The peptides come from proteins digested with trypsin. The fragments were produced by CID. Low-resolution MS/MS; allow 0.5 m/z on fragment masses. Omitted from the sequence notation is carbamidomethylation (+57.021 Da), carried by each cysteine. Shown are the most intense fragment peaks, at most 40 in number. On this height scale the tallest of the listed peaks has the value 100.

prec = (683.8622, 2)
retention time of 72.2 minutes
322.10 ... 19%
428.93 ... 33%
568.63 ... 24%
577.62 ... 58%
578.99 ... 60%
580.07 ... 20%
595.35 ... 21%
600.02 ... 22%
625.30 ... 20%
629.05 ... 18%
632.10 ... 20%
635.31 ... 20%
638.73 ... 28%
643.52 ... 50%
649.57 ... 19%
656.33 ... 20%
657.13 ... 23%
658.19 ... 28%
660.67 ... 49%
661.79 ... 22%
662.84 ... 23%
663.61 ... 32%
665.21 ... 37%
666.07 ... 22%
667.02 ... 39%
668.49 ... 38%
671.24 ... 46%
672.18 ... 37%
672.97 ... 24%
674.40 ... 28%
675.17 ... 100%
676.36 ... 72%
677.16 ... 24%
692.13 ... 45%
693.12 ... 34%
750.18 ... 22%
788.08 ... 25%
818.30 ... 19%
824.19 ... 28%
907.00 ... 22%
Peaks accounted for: y2 +FR (322.10), y4 +WA (578.99), y5 +I (692.13), y9^2 (577.62), b7 (788.08), b6-H2O (657.13), y4+i (580.07)
Suggested sequence: LVM(ox)DSIIWAFR [90%]
Monoisotopic mass: 1365.7115 Da | Intensity explained: 19% | Precursor neutral mass: 1365.710 Da | Residues whose order the peaks leave open: L1-V2, M3-I6, W8-A9, F10-R11